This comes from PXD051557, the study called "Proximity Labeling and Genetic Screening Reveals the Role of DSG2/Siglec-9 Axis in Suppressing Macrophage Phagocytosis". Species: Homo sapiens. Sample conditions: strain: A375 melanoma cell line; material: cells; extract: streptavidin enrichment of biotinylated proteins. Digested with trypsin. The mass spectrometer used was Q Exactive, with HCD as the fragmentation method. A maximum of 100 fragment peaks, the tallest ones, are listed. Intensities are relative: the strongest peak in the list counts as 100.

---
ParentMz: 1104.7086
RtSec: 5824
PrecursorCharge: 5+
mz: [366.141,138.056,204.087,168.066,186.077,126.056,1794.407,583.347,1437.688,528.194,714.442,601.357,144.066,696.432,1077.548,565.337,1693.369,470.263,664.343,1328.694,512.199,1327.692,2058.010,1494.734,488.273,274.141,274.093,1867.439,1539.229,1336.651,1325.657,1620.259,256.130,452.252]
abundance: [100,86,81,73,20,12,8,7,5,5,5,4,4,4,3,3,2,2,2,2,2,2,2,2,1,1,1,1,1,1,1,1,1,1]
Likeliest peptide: none found
Neutral mass: 5518.507 Da